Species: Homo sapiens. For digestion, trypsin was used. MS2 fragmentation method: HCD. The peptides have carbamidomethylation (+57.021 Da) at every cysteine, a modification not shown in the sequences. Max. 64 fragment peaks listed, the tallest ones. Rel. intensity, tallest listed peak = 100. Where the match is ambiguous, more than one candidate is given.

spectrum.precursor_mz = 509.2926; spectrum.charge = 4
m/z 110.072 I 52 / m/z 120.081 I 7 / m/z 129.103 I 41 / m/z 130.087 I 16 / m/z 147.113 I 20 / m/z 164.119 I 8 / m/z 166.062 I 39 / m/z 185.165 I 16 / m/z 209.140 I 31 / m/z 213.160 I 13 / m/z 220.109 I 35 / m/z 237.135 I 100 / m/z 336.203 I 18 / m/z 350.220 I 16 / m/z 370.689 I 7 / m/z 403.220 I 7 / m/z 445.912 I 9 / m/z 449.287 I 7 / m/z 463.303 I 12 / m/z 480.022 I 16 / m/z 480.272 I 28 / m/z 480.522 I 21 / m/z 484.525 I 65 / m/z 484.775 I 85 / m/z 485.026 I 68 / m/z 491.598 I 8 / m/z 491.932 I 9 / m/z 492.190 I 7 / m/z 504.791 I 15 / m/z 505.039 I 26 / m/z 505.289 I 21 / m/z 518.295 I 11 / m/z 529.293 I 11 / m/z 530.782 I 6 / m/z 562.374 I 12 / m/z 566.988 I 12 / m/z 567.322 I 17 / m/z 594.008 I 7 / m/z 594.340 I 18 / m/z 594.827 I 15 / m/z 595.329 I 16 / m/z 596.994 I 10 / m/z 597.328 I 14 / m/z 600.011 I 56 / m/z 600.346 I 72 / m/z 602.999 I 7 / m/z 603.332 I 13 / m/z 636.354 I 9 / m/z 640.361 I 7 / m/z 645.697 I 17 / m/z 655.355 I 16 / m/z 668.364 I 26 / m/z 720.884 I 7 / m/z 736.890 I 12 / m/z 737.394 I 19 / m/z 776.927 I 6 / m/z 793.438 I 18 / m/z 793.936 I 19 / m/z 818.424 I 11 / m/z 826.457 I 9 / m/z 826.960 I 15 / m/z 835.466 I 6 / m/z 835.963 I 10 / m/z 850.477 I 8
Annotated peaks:
m/z 110.072: H immonium
m/z 120.081: F immonium
m/z 129.103: y1-H2O
m/z 130.087: y1-NH3
m/z 147.113: y1
m/z 185.165: internal VI-CO
m/z 209.140: a2
m/z 213.160: internal VI
m/z 237.135: b2
m/z 336.203: b3
m/z 350.220: b6++
m/z 445.912: y10+++
m/z 449.287: b4
m/z 463.303: internal HVIL
m/z 484.525: y15++++
m/z 484.775: y15++++ M+1
m/z 485.026: y15++++ M+2
m/z 491.598: y11+++
m/z 491.932: y11+++ M+1
m/z 504.791: prec-H2O++++
m/z 505.039: prec-NH3++++
m/z 505.289: prec-NH3++++ M+1
m/z 518.295: y4
m/z 529.293: y12+++
m/z 530.782: y8++
m/z 562.374: b5
m/z 566.988: y13+++
m/z 567.322: y13+++ M+1
m/z 594.827: y9++
m/z 595.329: y9++ M+1
m/z 600.011: y14+++
m/z 600.346: y14+++ M+1
m/z 645.697: y15+++
m/z 655.355: y5
m/z 668.364: y10++
m/z 736.890: y11++
m/z 737.394: y11++ M+1
m/z 793.438: y12++
m/z 793.936: y12++ M+1
m/z 818.424: y6
Call: VHVILHFKNKYHENKK
How sure: 0.99
Modified residues: none | Theoretical neutral mass: 2033.1323 Da | Matched intensity: 76% | Bond coverage: 12 of 15 | Precursor neutral mass: 2033.141 Da | Order taken from the database: N9-K10, E13-K15